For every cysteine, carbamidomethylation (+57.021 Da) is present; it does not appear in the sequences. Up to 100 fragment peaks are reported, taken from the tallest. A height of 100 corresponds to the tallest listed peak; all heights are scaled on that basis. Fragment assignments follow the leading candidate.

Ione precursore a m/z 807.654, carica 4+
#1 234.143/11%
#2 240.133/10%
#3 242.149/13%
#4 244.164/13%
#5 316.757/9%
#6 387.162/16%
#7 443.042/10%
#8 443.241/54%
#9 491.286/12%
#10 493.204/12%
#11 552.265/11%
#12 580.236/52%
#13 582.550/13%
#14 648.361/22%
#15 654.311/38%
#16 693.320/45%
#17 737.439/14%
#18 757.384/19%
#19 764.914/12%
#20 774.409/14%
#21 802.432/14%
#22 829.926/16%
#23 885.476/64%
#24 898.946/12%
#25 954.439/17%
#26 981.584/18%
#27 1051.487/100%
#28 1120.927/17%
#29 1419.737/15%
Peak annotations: 493.20 y4, 580.24 y5, 693.32 y6, 954.44 y8, 1051.49 y9, 387.16 b3, 757.38 b6, 885.48 b7, 443.24 b7^2, 648.36 b11^2, 829.93 b14^2
Peptide matches:
  RDDKIEKPSLLTMMKENFPNFLSACDK (90%)
Monoisotopic mass: 3226.5825 Da | Bonds covered: 10 of 26 | From protein: Protein S100-A7 (S100A7, P31151) | Position in protein: 23-49 | Species: Homo sapiens | Residues the ladder does not order: R1-D3, K4-E6, P8-L11, T12-M14, K15-F18, N20-F21, A24-K27

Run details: In terms of species, the sample is from Homo sapiens. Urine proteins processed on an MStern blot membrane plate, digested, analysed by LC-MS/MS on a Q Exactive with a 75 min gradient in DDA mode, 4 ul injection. The digestion used trypsin. Method used for fragmentation: HCD.